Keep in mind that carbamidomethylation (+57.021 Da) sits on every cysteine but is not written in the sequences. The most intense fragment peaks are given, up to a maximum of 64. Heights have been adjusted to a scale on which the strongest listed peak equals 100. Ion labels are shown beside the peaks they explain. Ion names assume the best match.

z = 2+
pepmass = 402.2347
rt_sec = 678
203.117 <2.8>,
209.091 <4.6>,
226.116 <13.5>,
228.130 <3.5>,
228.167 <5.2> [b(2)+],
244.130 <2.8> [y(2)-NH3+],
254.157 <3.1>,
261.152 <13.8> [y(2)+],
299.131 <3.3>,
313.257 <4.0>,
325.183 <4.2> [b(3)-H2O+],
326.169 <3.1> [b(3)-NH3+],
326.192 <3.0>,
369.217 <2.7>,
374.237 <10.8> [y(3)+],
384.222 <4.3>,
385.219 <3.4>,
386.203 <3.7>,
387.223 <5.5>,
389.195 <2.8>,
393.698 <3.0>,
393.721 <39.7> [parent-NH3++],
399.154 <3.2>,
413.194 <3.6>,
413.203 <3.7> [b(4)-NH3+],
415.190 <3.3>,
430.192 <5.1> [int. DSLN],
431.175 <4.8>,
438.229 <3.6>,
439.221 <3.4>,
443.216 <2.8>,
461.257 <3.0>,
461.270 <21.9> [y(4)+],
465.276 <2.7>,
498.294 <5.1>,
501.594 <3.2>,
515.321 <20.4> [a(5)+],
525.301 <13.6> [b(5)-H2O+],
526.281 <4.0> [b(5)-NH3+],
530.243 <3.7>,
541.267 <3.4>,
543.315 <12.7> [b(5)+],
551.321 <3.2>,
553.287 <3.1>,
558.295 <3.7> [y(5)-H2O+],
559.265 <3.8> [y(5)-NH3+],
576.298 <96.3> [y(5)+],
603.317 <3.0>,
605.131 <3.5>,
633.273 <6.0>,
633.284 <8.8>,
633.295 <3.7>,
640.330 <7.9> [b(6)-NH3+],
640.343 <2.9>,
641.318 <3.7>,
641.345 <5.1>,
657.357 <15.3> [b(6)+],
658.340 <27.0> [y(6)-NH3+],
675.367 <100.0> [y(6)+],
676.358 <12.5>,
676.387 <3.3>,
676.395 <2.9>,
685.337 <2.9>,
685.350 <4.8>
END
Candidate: KVDSLNK
Posterior probability: 99%
Elemental formula: C34H62N10O12 | Calculated monoisotopic mass: 802.4549 Da | Bonds covered: 6 of 6 | Protein match: UDP-glucose 6-dehydrogenase (NEF87_004130, A0ABY6HWD6) | Protein positions: 35-41 | Species: Candidatus Lokiarchaeum | Order taken from the database: none

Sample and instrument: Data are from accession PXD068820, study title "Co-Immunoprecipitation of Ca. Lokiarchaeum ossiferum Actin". Organism: Candidatus Lokiarchaeum ossiferum. The sample: material: formaldehyde-crosslinked cell lysate; treatment: IgG beads (control); extract: immunoprecipitation, on-bead digest. Digestion of the proteins employed trypsin. Note that the instrument was timsTOF HT.